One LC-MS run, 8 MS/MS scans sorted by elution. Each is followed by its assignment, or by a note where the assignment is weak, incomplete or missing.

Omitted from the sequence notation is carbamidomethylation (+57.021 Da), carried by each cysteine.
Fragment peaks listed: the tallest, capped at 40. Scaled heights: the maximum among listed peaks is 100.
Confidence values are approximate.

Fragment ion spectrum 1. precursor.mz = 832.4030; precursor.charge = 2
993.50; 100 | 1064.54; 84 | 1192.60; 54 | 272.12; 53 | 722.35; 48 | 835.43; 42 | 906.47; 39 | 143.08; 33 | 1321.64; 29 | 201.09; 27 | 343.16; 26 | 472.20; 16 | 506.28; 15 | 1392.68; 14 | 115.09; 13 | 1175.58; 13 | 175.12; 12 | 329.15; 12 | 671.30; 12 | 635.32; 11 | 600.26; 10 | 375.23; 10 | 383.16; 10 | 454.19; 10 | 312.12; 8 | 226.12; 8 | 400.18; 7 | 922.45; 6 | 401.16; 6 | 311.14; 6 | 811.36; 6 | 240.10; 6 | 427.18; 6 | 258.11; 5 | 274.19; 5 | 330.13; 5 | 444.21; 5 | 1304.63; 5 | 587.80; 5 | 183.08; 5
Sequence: AAEAEQASALSEMTVR
Certainty: 0.99
Close rivals: none
Mods: none
Intensity explained: 96%
Bond coverage: 14 of 15
Protein's organism: Synechocystis sp.
What each peak is:
993.50; 100 <y_9> | 1064.54; 84 <y_10> | 1192.60; 54 <y_11> | 272.12; 53 <b_3> | 722.35; 48 <y_6> | 835.43; 42 <y_7> | 906.47; 39 <y_8> | 143.08; 33 <b_2> | 1321.64; 29 <y_12> | 201.09; 27 <int(AE)> | 343.16; 26 <b_4> | 472.20; 16 <b_5> | 506.28; 15 <y_4> | 1392.68; 14 <y_13> | 115.09; 13 <a_2> | 1175.58; 13 <y_11-NH3> | 175.12; 12 <y_1> | 329.15; 12 <int(AEQ)> | 671.30; 12 <b_7> | 635.32; 11 <y_5> | 600.26; 10 <b_6> | 375.23; 10 <y_3> | 383.16; 10 <n/a> | 454.19; 10 <b_5-H2O> | 312.12; 8 <int(EAE-H2O)> | 226.12; 8 <n/a> | 400.18; 7 <int(AEQA)> | 922.45; 6 <n/a> | 401.16; 6 <int(AEAE)> | 311.14; 6 <int(AEQ-H2O)> | 811.36; 6 <b_9-H2O> | 240.10; 6 <int(EQ-H2O)> | 427.18; 6 <n/a> | 258.11; 5 <int(EQ)> | 274.19; 5 <y_2> | 330.13; 5 <int(EAE)> | 444.21; 5 <a_5> | 1304.63; 5 <n/a> | 587.80; 5 <y_11-H2O 2+> | 183.08; 5 <int(AE-H2O)>

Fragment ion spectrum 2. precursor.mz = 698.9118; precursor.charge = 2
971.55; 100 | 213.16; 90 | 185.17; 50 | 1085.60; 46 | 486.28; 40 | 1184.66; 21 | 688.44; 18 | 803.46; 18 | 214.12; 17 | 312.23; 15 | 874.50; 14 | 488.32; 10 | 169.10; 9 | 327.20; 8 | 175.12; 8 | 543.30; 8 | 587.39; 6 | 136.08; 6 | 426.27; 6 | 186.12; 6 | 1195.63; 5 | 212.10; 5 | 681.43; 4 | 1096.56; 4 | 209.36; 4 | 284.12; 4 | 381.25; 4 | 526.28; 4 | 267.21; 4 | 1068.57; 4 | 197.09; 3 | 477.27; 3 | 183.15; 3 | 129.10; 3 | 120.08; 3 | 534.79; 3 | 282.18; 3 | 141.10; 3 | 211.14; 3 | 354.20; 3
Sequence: VLVNPADTVSLLR
Certainty: 0.99
Close rivals: none
Mods: none
Intensity explained: 90%
Bond coverage: 9 of 12
Protein's organism: Synechocystis sp.
What each peak is:
971.55; 100 <y_9> | 213.16; 90 <b_2> | 185.17; 50 <a_2> | 1085.60; 46 <y_10> | 486.28; 40 <y_9 2+> | 1184.66; 21 <y_11> | 688.44; 18 <y_6> | 803.46; 18 <y_7> | 214.12; 17 <int(VN)> | 312.23; 15 <b_3> | 874.50; 14 <y_8> | 488.32; 10 <y_4> | 169.10; 9 <int(PA)> | 327.20; 8 <int(LVN)> | 175.12; 8 <y_1> | 543.30; 8 <y_10 2+> | 587.39; 6 <y_5> | 136.08; 6 <n/a> | 426.27; 6 <b_4> | 186.12; 6 <int(VN-CO)> | 1195.63; 5 <n/a> | 212.10; 5 <int(NP)> | 681.43; 4 <n/a> | 1096.56; 4 <n/a> | 209.36; 4 <n/a> | 284.12; 4 <int(PAD)> | 381.25; 4 <n/a> | 526.28; 4 <n/a> | 267.21; 4 <n/a> | 1068.57; 4 <y_10-NH3> | 197.09; 3 <n/a> | 477.27; 3 <y_9-H2O 2+> | 183.15; 3 <n/a> | 129.10; 3 <n/a> | 120.08; 3 <n/a> | 534.79; 3 <y_10-NH3 2+> | 282.18; 3 <n/a> | 141.10; 3 <int(PA-CO)> | 211.14; 3 <n/a> | 354.20; 3 <n/a>

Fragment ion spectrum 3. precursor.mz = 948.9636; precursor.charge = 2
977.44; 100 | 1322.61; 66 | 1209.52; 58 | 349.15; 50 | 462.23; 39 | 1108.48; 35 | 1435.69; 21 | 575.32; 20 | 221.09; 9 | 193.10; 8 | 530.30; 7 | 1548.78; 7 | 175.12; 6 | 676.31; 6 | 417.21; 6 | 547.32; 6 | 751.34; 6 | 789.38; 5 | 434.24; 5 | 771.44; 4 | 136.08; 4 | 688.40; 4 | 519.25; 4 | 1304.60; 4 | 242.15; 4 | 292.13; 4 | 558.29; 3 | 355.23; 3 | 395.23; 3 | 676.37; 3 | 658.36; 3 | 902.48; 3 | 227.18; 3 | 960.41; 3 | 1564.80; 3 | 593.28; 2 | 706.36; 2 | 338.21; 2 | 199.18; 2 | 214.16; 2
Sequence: GYQLILTMPETMSQER
Certainty: 0.99
Close rivals: none
Mods: none
Intensity explained: 92%
Bond coverage: 10 of 15
Protein's organism: Synechocystis sp.
What each peak is:
977.44; 100 <y_8> | 1322.61; 66 <y_11> | 1209.52; 58 <y_10> | 349.15; 50 <b_3> | 462.23; 39 <b_4> | 1108.48; 35 <y_9> | 1435.69; 21 <y_12> | 575.32; 20 <b_5> | 221.09; 9 <b_2> | 193.10; 8 <a_2> | 530.30; 7 <n/a> | 1548.78; 7 <y_13> | 175.12; 6 <y_1> | 676.31; 6 <n/a> | 417.21; 6 <n/a> | 547.32; 6 <a_5> | 751.34; 6 <y_6> | 789.38; 5 <n/a> | 434.24; 5 <a_4> | 771.44; 4 <b_7-H2O> | 136.08; 4 <Y immonium> | 688.40; 4 <b_6> | 519.25; 4 <y_4> | 1304.60; 4 <y_11-H2O> | 242.15; 4 <int(QL)> | 292.13; 4 <int(YQ)> | 558.29; 3 <b_5-NH3> | 355.23; 3 <int(QLI)> | 395.23; 3 <n/a> | 676.37; 3 <n/a> | 658.36; 3 <n/a> | 902.48; 3 <b_8-H2O> | 227.18; 3 <int(LI)> | 960.41; 3 <y_8-NH3> | 1564.80; 3 <n/a> | 593.28; 2 <n/a> | 706.36; 2 <n/a> | 338.21; 2 <n/a> | 199.18; 2 <int(LI-CO)> | 214.16; 2 <int(QL-CO)>

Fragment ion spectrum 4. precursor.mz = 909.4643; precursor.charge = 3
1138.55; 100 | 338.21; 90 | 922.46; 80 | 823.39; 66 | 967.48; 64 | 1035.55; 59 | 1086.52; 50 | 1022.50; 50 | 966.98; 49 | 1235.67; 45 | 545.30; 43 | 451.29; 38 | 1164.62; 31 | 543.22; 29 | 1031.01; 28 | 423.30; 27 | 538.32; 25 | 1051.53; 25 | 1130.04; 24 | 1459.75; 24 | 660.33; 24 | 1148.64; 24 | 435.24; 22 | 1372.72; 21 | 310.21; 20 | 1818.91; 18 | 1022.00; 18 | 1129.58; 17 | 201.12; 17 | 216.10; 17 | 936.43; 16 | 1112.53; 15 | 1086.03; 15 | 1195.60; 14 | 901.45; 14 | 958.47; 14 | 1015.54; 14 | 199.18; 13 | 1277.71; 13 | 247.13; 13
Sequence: (pyro)-QLLLSQQNPDFSHSLIVYDLQER
Certainty: 0.99
Close rivals: none
Mods: cyclisation to pyroglutamate on the N-terminus
Intensity explained: 82%
Bond coverage: 15 of 22
Protein's organism: Synechocystis sp.
What each peak is:
1138.55; 100 <y_19 2+> | 338.21; 90 <b_3> | 922.46; 80 <y_7> | 823.39; 66 <y_6> | 967.48; 64 <y_16 2+ iso1> | 1035.55; 59 <y_8> | 1086.52; 50 <y_18-NH3 2+> | 1022.50; 50 <y_17-NH3 2+> | 966.98; 49 <y_16 2+> | 1235.67; 45 <y_10> | 545.30; 43 <y_4> | 451.29; 38 <b_4> | 1164.62; 31 <n/a> | 543.22; 29 <n/a> | 1031.01; 28 <y_17 2+> | 423.30; 27 <a_4> | 538.32; 25 <b_5> | 1051.53; 25 <n/a> | 1130.04; 24 <y_19-NH3 2+> | 1459.75; 24 <y_12> | 660.33; 24 <y_5> | 1148.64; 24 <y_9> | 435.24; 22 <n/a> | 1372.72; 21 <y_11> | 310.21; 20 <a_3> | 1818.91; 18 <y_15> | 1022.00; 18 <y_17-H2O 2+> | 1129.58; 17 <n/a> | 201.12; 17 <int(LS)> | 216.10; 17 <int(SQ)> | 936.43; 16 <n/a> | 1112.53; 15 <n/a> | 1086.03; 15 <y_18-H2O 2+> | 1195.60; 14 <n/a> | 901.45; 14 <n/a> | 958.47; 14 <y_16-NH3 2+> | 1015.54; 14 <n/a> | 199.18; 13 <n/a> | 1277.71; 13 <n/a> | 247.13; 13 <n/a>

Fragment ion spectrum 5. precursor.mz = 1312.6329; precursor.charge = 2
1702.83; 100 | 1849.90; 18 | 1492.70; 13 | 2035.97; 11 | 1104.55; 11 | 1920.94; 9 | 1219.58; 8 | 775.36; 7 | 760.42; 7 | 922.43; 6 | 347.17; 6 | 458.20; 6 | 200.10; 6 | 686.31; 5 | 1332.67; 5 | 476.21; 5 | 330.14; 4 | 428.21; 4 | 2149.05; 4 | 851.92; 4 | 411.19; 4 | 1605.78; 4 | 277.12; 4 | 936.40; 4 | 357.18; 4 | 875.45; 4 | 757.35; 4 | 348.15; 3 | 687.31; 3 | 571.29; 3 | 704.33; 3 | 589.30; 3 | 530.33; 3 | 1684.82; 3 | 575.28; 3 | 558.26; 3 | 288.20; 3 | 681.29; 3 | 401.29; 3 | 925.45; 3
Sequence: EFAQLDAFPICLDTQDTEEIIR
Certainty: 0.99
Close rivals: none
Mods: only the fixed ones
Intensity explained: 94%
Bond coverage: 17 of 21
Protein's organism: Synechocystis sp.
What each peak is:
1702.83; 100 <y_14> | 1849.90; 18 <y_15> | 1492.70; 13 <y_12> | 2035.97; 11 <y_17> | 1104.55; 11 <y_9> | 1920.94; 9 <y_16> | 1219.58; 8 <y_10> | 775.36; 7 <b_7> | 760.42; 7 <y_6> | 922.43; 6 <b_8> | 347.17; 6 <int(FAQ)> | 458.20; 6 <b_4-H2O> | 200.10; 6 <int(AQ)> | 686.31; 5 <b_6-H2O> | 1332.67; 5 <y_11> | 476.21; 5 <b_4> | 330.14; 4 <b_3-H2O> | 428.21; 4 <int(AQLD)> | 2149.05; 4 <y_18> | 851.92; 4 <y_14 2+> | 411.19; 4 <n/a> | 1605.78; 4 <y_13> | 277.12; 4 <b_2> | 936.40; 4 <n/a> | 357.18; 4 <int(QLD)> | 875.45; 4 <y_7> | 757.35; 4 <b_7-H2O> | 348.15; 3 <b_3> | 687.31; 3 <n/a> | 571.29; 3 <b_5-H2O> | 704.33; 3 <b_6> | 589.30; 3 <b_5> | 530.33; 3 <y_4> | 1684.82; 3 <y_14-H2O> | 575.28; 3 <n/a> | 558.26; 3 <n/a> | 288.20; 3 <y_2> | 681.29; 3 <n/a> | 401.29; 3 <y_3> | 925.45; 3 <y_15 2+>

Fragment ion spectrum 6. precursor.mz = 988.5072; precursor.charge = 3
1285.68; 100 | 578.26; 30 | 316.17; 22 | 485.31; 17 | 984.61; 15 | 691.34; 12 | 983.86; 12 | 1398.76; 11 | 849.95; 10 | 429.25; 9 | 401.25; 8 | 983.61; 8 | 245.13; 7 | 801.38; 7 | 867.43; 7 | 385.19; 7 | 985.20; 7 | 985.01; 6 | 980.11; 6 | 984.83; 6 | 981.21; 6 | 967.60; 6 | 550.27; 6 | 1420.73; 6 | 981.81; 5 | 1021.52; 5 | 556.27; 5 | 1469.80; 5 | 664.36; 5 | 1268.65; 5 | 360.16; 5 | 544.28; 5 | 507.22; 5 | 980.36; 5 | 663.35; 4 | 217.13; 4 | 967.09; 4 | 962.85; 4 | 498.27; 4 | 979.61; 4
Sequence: LGANEAPPAIM(ox)SVYLGTQLEEVFEQIK
Certainty: 0.60
Close rivals: none
What each peak is:
1285.68; 100 <n/a> | 578.26; 30 <n/a> | 316.17; 22 <n/a> | 485.31; 17 <n/a> | 984.61; 15 <n/a> | 691.34; 12 <n/a> | 983.86; 12 <n/a> | 1398.76; 11 <n/a> | 849.95; 10 <n/a> | 429.25; 9 <n/a> | 401.25; 8 <n/a> | 983.61; 8 <n/a> | 245.13; 7 <n/a> | 801.38; 7 <n/a> | 867.43; 7 <n/a> | 385.19; 7 <n/a> | 985.20; 7 <n/a> | 985.01; 6 <n/a> | 980.11; 6 <n/a> | 984.83; 6 <n/a> | 981.21; 6 <n/a> | 967.60; 6 <n/a> | 550.27; 6 <n/a> | 1420.73; 6 <y_12> | 981.81; 5 <n/a> | 1021.52; 5 <y_8> | 556.27; 5 <b_6> | 1469.80; 5 <n/a> | 664.36; 5 <y_5> | 1268.65; 5 <n/a> | 360.16; 5 <n/a> | 544.28; 5 <n/a> | 507.22; 5 <n/a> | 980.36; 5 <n/a> | 663.35; 4 <n/a> | 217.13; 4 <n/a> | 967.09; 4 <n/a> | 962.85; 4 <n/a> | 498.27; 4 <n/a> | 979.61; 4 <n/a>

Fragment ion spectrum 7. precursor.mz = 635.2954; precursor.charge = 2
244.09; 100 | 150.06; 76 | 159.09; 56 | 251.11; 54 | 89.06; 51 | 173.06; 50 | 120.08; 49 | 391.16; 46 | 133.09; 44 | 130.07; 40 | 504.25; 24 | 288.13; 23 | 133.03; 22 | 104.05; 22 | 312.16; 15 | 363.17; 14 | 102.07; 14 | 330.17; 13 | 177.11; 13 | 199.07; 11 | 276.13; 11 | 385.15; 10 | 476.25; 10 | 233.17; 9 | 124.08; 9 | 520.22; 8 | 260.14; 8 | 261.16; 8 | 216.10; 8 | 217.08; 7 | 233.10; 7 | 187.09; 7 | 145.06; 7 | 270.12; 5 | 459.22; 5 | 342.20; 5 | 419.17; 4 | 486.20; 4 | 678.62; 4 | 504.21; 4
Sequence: DGAFILDTWTM
Certainty: 0.99
Close rivals: none
Mods: none
Intensity explained: 75%
Bond coverage: 6 of 10
Protein's organism: Synechocystis sp.
What each peak is:
244.09; 100 <b_3> | 150.06; 76 <y_1> | 159.09; 56 <W immonium> | 251.11; 54 <y_2> | 89.06; 51 <n/a> | 173.06; 50 <b_2> | 120.08; 49 <F immonium> | 391.16; 46 <b_4> | 133.09; 44 <n/a> | 130.07; 40 <n/a> | 504.25; 24 <b_5> | 288.13; 23 <int(TW)> | 133.03; 22 <n/a> | 104.05; 22 <M immonium> | 312.16; 15 <int(LDT-H2O)> | 363.17; 14 <a_4> | 102.07; 14 <n/a> | 330.17; 13 <int(LDT)> | 177.11; 13 <n/a> | 199.07; 11 <int(DT-H2O)> | 276.13; 11 <int(GAF)> | 385.15; 10 <n/a> | 476.25; 10 <a_5> | 233.17; 9 <int(FI-CO)> | 124.08; 9 <n/a> | 520.22; 8 <y_4-H2O> | 260.14; 8 <int(TW-CO)> | 261.16; 8 <int(FI)> | 216.10; 8 <a_3> | 217.08; 7 <int(DT)> | 233.10; 7 <y_2-H2O> | 187.09; 7 <n/a> | 145.06; 7 <a_2> | 270.12; 5 <int(TW-H2O)> | 459.22; 5 <n/a> | 342.20; 5 <int(ILD)> | 419.17; 4 <y_3-H2O> | 486.20; 4 <n/a> | 678.62; 4 <n/a> | 504.21; 4 <int(DTWT)>

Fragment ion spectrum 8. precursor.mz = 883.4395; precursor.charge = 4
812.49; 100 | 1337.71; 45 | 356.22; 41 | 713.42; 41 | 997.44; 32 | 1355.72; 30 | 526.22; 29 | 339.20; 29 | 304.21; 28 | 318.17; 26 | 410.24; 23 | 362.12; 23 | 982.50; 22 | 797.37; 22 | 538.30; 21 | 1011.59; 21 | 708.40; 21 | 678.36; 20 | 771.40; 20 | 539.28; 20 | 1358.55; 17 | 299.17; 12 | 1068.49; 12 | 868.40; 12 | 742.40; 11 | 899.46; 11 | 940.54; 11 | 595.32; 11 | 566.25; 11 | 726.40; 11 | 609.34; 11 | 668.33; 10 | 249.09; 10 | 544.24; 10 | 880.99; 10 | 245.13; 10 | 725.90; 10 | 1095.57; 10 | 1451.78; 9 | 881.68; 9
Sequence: LLEPFLVQADQTILGQAPAAVAEEEAEMM(ox)TLGE
Certainty: 0.80
Close rivals: LLEPFLVQADQTILGQAPAAVAEEEAEM(ox)MTLGE - 0.10
Protein's organism: Synechocystis sp.
What each peak is (top candidate):
812.49; 100 <b_7> | 1337.71; 45 <b_12-H2O> | 356.22; 41 <b_3> | 713.42; 41 <b_6> | 997.44; 32 <n/a> | 1355.72; 30 <b_12> | 526.22; 29 <n/a> | 339.20; 29 <int(PAAV)> | 304.21; 28 <n/a> | 318.17; 26 <y_3> | 410.24; 23 <int(PAAVA)> | 362.12; 23 <n/a> | 982.50; 22 <n/a> | 797.37; 22 <n/a> | 538.30; 21 <n/a> | 1011.59; 21 <b_9> | 708.40; 21 <n/a> | 678.36; 20 <n/a> | 771.40; 20 <n/a> | 539.28; 20 <int(PAAVAE)> | 1358.55; 17 <n/a> | 299.17; 12 <int(VQA)> | 1068.49; 12 <n/a> | 868.40; 12 <n/a> | 742.40; 11 <n/a> | 899.46; 11 <n/a> | 940.54; 11 <b_8> | 595.32; 11 <n/a> | 566.25; 11 <y_5> | 726.40; 11 <n/a> | 609.34; 11 <n/a> | 668.33; 10 <n/a> | 249.09; 10 <int(M(ox)T)> | 544.24; 10 <n/a> | 880.99; 10 <n/a> | 245.13; 10 <int(PF)> | 725.90; 10 <n/a> | 1095.57; 10 <n/a> | 1451.78; 9 <b_13-NH3> | 881.68; 9 <n/a>

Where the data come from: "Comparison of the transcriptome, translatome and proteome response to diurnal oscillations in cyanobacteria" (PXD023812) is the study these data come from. organism=Synechocystis sp. PCC 6803 substr. GT-I. The sample: strain: PCC 6803 substrain GT-I; material: cells; medium: BG-11; setting: turbidostat photobioreactor, artificial day-night light regime, 7% CO2. Peptides were produced with trypsin as the protease. The mass spectrometer used was Q Exactive HF, with HCD as the fragmentation method.